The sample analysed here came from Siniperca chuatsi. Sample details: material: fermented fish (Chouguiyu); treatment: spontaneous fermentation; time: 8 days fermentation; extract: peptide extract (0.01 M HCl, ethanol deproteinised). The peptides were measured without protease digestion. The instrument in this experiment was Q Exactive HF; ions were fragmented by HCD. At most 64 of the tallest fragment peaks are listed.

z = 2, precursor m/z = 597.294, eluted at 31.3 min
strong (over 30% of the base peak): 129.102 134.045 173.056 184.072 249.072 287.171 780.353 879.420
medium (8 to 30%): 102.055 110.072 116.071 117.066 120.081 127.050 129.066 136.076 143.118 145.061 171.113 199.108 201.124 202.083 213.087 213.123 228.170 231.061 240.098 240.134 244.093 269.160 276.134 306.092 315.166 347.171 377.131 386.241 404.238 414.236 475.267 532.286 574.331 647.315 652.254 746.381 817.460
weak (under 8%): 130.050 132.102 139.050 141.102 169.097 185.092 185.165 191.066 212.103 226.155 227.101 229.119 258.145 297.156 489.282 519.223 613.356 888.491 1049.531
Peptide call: GSGLVKAGFAGDD (confidence 0.99)
PTMs: none | Elemental formula: C51H80N14O19 | Calculated monoisotopic mass: 1192.5724 Da | Share of listed intensity explained: 51% | Protein: Skeletal muscle alpha-actin (Q6TKP3) | Protein positions: 15-27
Peak assignments:
a2 117.066
immonium F 120.081
b2-H2O 127.050
y1 134.045
b2 145.061
b3-H2O 184.072
b3 202.083
y2-H2O 231.061
internal SGL-H2O 240.134
internal AGD 244.093
y2 249.072
internal SGL 258.145
internal AGF 276.134
a4 287.171
b4-H2O 297.156
y3 306.092
b4 315.166
internal AGFA 347.171
y4 377.131
a5 386.241
b5 414.236
y7 652.254
y8 780.353
b9 817.460
y9 879.420
b10 888.491
y11 1049.531